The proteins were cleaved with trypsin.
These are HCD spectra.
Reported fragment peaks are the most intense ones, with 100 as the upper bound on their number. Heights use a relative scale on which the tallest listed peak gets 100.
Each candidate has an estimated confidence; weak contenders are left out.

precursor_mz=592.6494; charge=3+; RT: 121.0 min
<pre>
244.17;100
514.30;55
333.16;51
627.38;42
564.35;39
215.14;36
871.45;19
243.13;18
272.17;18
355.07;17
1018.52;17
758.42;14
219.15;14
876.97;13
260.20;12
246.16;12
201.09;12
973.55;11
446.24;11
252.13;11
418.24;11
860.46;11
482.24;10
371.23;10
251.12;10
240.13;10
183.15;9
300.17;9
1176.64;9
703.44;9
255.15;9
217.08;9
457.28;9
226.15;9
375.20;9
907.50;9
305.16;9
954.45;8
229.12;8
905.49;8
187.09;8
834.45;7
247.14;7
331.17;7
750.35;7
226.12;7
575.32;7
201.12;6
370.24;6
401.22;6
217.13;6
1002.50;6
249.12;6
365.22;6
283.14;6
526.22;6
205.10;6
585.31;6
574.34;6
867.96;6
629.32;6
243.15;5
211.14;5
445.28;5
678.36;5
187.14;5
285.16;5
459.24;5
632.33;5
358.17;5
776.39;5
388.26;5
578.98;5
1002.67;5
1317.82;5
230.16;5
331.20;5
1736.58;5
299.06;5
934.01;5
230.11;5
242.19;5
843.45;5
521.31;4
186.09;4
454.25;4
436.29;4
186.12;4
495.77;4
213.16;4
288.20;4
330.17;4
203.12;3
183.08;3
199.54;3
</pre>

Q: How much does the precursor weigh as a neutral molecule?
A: Multiplying (m/z − 1.00728) by 3 gives a neutral mass of 1774.926 Da.

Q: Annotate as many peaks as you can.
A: 244.17 = y2 +PK | 457.28 = y5 +GGV | 514.30 = y6 +G | 627.38 = y7 +I | 758.42 = y8 +M | 905.49 = y9 +F | 1176.64 = y12 +TGI | 243.13 = b2 +IE | 871.45 = b8 | 1018.52 = b9 +F | 226.15 = y2-H2O | 215.14 = a2 | 843.45 = a8 | 285.16 = internal IGGG | 358.17 = internal NDK

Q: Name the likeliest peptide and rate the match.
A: IENDKTGIFMIGGGVPK
Confidence: 99%
Runners-up: n/a